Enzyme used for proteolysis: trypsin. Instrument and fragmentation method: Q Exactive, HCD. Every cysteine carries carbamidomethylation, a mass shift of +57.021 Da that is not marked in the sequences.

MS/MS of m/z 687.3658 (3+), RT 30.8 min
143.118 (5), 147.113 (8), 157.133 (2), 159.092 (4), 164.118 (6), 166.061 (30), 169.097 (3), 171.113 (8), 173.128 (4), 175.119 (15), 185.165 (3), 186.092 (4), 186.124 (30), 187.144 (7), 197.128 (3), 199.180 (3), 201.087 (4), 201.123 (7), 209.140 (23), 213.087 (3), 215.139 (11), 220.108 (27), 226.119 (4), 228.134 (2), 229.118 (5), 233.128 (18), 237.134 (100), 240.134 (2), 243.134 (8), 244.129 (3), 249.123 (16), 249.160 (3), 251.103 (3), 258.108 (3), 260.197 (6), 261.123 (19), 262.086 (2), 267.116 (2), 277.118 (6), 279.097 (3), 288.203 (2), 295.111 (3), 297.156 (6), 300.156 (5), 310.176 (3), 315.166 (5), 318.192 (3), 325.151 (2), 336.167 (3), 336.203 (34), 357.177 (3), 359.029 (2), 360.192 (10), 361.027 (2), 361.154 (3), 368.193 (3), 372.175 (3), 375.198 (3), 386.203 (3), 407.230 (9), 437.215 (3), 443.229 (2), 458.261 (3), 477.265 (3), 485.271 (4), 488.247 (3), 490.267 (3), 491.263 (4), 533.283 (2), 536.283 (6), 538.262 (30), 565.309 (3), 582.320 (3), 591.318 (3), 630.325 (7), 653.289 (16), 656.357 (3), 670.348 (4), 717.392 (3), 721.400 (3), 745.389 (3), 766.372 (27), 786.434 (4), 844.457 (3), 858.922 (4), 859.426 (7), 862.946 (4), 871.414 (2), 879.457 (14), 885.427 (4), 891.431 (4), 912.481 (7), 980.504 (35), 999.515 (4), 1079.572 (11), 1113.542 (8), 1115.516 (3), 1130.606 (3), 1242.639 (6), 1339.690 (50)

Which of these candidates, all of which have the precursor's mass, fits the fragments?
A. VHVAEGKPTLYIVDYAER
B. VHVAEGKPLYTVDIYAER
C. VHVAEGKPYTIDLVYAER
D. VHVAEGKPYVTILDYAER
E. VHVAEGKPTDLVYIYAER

Option D, VHVAEGKPYVTILDYAER. Matching the b and y ions to the spectrum gives 14 for A, 14 for B, 15 for C, 20 for D and 13 for E.

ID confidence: firm
Peaks accounted for:
143.12 internal VA-CO
171.11 internal VA
173.13 internal VT-CO
175.12 y1
186.12 internal GK
187.14 internal TI-CO
197.13 internal TI-H2O
201.09 internal AE
201.12 internal VT
209.14 a2
215.14 internal TI
229.12 internal LD
237.13 b2
251.10 internal DY-CO
258.11 internal AEG
261.12 y4-NH3(2+)
279.10 internal DY
297.16 b6(2+)
300.16 internal VAE
315.17 internal EGK
318.19 b3-H2O
336.20 b3
357.18 internal VAEG
360.19 internal PYV
375.20 y3
386.20 internal AEGK
437.22 internal HVAE
491.26 b9(2+)
536.28 b5
538.26 y4
582.32 b11-H2O(2+)
591.32 b11(2+)
653.29 y5
670.35 y11(2+)
721.40 b7
766.37 y6
862.95 y15(2+)
879.46 y7
912.48 y16(2+)
980.50 y8
1079.57 y9
1242.64 y10
1339.69 y11
Likely also present: IEEIERDLDKL [z=2] - b2 243.13, y2 260.20, b3 372.18, b7 885.43, b9 1113.54, y9 1130.61